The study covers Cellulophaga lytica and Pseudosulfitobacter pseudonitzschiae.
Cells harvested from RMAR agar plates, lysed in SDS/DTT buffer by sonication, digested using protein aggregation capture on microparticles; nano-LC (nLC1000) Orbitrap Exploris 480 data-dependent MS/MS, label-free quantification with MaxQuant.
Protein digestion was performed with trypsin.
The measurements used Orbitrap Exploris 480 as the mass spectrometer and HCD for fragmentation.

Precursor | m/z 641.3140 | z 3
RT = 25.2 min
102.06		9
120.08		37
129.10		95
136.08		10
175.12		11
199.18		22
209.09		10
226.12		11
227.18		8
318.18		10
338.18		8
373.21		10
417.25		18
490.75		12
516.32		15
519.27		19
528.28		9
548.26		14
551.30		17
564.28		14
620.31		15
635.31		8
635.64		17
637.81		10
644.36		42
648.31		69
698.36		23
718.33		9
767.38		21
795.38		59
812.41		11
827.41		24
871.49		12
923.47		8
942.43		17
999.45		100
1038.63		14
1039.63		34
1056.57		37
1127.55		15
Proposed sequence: RFSQEFKGDEFNVYR [0.99]
Mass error: +4.3 ppm | Cleavages seen: 10 of 14 | Taxon: Cellulophaga lytica
Annotated peaks:
102.06,immonium E
120.08,immonium F
136.08,immonium Y
175.12,y1
338.18,y2
490.75,b8++
519.27,b4
548.26,b9++
551.30,y4
564.28,y9++
620.31,a5
635.31,parent-H2O+++
635.64,parent-NH3+++
637.81,y10++
648.31,b5
698.36,y5
767.38,a6
795.38,b6
827.41,y6
923.47,b7
942.43,y7
999.45,y8
1127.55,y9